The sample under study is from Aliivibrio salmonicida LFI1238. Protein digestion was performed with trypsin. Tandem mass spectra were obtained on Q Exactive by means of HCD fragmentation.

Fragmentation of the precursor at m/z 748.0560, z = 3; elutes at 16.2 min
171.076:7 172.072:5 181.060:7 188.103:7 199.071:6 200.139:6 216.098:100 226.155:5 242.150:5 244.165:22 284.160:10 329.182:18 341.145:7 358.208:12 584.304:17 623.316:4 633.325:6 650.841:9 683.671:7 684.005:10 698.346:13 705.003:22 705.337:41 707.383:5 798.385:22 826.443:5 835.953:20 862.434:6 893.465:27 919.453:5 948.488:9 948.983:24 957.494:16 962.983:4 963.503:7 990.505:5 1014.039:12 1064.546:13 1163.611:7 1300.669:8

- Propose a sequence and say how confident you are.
  TNIQDGSILHVTHKNPENPK, 99%

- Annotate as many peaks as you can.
  y2 at 244.165; y3 at 358.208; y5 at 584.304; y6 at 698.346; y7 at 826.443; y8 at 963.503; y9 at 1064.546; y10 at 1163.611; y11 at 1300.669; y11++ at 650.841; y12++ at 707.383; y15++ at 835.953; y16++ at 893.465; y17++ at 957.494; y18++ at 1014.039; b2 at 216.098; b3 at 329.182; y2-H2O at 226.155; y17-H2O++ at 948.488; y17-NH3++ at 948.983; b2-NH3 at 199.071; a2 at 188.103; internal IQ at 242.150; internal NPE at 341.145

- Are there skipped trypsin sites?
  The count is 1, after K14.

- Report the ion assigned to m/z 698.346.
  For m/z 698.346, the assignment is y6: the last 6 residues (NPENPK), charge 1+.

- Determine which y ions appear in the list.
  y2, y3, y5, y6, y7, y8, y9, y10, y11, y12, y15, y16, y17 and y18.